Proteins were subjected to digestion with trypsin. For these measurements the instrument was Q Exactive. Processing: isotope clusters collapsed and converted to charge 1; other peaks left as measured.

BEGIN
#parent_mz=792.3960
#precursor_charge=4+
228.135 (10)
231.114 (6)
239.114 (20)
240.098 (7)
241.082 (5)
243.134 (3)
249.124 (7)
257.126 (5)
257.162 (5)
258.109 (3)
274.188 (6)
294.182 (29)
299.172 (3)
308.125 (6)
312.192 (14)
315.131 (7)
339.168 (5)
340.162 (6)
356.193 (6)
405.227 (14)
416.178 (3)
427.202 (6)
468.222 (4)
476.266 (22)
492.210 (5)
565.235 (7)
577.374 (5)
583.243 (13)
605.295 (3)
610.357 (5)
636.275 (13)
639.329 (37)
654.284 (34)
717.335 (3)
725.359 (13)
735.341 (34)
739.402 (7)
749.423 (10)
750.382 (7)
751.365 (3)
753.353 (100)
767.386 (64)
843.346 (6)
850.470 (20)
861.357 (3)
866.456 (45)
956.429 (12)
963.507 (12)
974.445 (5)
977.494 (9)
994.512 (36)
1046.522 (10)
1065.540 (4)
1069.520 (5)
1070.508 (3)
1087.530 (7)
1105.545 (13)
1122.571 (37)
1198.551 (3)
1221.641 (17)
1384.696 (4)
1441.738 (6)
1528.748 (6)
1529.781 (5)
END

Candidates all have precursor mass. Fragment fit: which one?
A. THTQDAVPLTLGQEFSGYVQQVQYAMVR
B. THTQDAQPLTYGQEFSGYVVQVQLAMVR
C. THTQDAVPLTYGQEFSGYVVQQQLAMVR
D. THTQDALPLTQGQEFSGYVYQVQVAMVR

A, sequence THTQDAVPLTLGQEFSGYVQQVQYAMVR. Matched ions (b and y): 18 for A, 8 for B, 10 for C and 10 for D.

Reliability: 99%
Peaks accounted for: y2 = 274.188 | y3 = 405.227 | y4 = 476.266 | y5 = 639.329 | y6 = 767.386 | y7 = 866.456 | y8 = 994.512 | y9 = 1122.571 | y10 = 1221.641 | y11 = 1384.696 | y12 = 1441.738 | y13 = 1528.748 | b2 = 239.114 | b3 = 340.162 | b4 = 468.222 | b5 = 583.243 | b6 = 654.284 | b7 = 753.353 | y2-NH3 = 257.162 | y8-NH3 = 977.494 | y9-NH3 = 1105.545 | b5-H2O = 565.235 | b6-H2O = 636.275 | b7-H2O = 735.341 | b10-H2O = 1046.522 | a7 = 725.359 | VQ internal = 228.135 | MV internal = 231.114 | QE-H2O internal = 240.098 | QQ internal = 257.126 | QE internal = 258.109 | PLT-H2O internal = 294.182 | LGQ internal = 299.172 | SGY internal = 308.125 | PLT internal = 312.192 | QDA internal = 315.131 | VQQ internal = 356.193 | TQDA internal = 416.178 | QEFS internal = 492.210 | PLTLGQ internal = 610.357